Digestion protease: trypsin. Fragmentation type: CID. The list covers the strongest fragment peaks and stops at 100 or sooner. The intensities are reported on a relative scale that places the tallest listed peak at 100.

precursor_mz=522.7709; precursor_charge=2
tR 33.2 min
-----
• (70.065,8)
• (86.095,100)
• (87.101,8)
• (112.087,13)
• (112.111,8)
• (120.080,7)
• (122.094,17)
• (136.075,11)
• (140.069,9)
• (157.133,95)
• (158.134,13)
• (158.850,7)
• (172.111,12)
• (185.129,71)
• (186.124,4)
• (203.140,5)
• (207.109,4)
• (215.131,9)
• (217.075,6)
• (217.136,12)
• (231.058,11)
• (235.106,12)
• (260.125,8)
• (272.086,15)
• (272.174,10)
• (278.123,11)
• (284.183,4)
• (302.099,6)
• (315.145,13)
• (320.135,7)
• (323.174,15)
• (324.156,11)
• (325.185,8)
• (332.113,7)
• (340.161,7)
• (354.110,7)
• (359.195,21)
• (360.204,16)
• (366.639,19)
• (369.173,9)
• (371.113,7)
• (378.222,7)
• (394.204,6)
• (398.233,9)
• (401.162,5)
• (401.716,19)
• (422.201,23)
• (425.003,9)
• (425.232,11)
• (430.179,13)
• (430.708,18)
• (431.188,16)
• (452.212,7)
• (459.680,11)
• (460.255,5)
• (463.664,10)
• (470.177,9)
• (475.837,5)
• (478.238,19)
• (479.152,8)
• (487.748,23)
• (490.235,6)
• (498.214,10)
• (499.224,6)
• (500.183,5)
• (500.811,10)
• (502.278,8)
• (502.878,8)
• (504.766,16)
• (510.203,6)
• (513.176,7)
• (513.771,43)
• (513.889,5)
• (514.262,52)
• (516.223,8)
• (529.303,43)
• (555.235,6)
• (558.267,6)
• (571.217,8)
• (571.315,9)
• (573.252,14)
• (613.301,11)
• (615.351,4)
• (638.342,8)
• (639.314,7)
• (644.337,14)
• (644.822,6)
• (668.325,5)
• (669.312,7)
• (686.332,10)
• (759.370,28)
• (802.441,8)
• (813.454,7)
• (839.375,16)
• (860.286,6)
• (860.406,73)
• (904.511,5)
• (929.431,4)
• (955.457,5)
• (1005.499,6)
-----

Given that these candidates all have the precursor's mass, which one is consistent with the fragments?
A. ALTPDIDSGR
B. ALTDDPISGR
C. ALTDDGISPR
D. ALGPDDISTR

(C)
Matched b and y fragment ions: 4 for A, 7 for B, 10 for C and 3 for D.

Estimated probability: 0.99
Peak assignments:
y2+ +PR: 272.174
y5+ +GIS: 529.303
y6+ +D: 644.337
y7+ +D: 759.370
y8+ +T: 860.406
y8++: 430.708
b2+ +AL: 185.129
b5+ +TDD: 516.223
b6+ +G: 573.252
b7+ +I: 686.332
y8-NH3++: 422.201
y9-H2O++: 478.238
b5-H2O+: 498.214
b6-H2O+: 555.235
b7-H2O+: 668.325
a2+: 157.133
precursor-H2O++: 513.771
precursor-NH3++: 514.262
imm(P): 70.065
imm(L/I): 86.095
imm(R-NH3): 112.087
a2+ M+1: 158.134